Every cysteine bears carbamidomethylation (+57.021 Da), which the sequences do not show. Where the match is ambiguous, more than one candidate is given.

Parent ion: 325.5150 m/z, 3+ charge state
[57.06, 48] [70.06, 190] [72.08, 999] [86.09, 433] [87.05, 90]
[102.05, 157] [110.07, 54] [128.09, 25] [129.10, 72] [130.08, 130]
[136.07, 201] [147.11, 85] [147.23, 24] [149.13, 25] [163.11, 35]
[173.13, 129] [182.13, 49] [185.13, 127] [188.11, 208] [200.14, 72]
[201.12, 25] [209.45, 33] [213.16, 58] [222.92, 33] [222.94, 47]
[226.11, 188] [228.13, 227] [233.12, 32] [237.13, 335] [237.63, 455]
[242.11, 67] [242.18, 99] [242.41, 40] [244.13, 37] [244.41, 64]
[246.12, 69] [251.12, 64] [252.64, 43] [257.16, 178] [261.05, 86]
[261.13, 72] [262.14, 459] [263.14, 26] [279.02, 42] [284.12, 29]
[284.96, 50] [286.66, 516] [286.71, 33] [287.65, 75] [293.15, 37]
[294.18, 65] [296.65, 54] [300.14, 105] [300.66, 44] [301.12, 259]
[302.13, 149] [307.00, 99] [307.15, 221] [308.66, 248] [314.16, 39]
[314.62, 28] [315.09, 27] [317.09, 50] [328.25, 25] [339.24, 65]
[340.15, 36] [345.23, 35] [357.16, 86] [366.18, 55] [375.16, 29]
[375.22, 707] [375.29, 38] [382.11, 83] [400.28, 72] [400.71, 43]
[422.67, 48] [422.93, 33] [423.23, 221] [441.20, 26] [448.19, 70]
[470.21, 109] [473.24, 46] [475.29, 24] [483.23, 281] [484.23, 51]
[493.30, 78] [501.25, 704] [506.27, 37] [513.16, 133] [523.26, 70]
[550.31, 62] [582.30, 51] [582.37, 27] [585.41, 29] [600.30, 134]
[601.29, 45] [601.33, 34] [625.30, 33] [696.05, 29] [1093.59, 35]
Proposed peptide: YHSLVIDK (prob. 90%)
Mass error: -0.1 ppm
Explained peaks:
immonium V: 72.08
immonium L/I: 86.09
immonium H: 110.07
y1-H2O: 129.10
y1-NH3: 130.08
immonium Y: 136.07
y1: 147.11
y3²⁺: 188.11
y2-H2O: 244.13
b4²⁺: 251.12
y2: 262.14
b5²⁺: 300.66
b2: 301.12
y3: 375.22
b4-H2O: 483.23
b4: 501.25
b5-H2O: 582.30
b5: 600.30

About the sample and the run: In terms of species, the sample is from Morus alba. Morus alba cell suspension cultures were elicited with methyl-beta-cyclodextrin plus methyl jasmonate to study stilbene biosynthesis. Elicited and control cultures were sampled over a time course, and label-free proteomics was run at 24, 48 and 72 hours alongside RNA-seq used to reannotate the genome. The sample: material: suspension culture cells; extract: total protein, phenol extraction, tryptic digest. Digestion enzyme: trypsin. Instrument: 6550 iFunnel Q-TOF LC/MS; fragmentation: CID.